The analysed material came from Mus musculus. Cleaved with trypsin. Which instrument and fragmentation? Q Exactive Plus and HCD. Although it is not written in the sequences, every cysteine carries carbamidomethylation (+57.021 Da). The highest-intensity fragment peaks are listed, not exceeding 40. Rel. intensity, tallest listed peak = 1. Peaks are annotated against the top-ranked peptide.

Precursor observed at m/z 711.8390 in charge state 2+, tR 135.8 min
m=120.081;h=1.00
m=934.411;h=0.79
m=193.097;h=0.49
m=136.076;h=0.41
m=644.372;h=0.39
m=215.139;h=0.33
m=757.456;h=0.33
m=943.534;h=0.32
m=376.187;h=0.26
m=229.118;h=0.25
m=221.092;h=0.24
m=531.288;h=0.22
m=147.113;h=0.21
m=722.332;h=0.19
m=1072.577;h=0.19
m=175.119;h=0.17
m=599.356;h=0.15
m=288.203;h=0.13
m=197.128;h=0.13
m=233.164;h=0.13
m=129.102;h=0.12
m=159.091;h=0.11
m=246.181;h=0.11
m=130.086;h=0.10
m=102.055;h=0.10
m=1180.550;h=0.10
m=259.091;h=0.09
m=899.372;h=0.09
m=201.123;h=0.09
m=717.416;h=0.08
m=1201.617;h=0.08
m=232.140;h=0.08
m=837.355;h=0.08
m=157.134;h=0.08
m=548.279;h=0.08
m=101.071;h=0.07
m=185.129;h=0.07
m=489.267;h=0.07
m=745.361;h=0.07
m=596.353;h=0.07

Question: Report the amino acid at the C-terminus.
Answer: Arginine, symbol R.

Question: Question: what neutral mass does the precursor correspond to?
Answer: A neutral mass of 1421.663 Da follows from (m/z − 1.00728) × 2.

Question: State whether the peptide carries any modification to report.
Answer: Negative.

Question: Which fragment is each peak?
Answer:
175.119 y1
232.140 y2
722.332 y6
837.355 y7
934.411 y8
229.118 b2
376.187 b3
489.267 b4
201.123 a2
102.055 immonium E
120.081 immonium F

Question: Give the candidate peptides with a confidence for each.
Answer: LDFLPDMMVEGR
Confidence in the match: secure, 99%
Probably mixed in: GYEEWLLNEIR (2+, m/z 711.36): b2 221.092, y2 288.203, y4 531.288, y5 644.372, y6 757.456, y7 943.534, y8 1072.577, y9 1201.617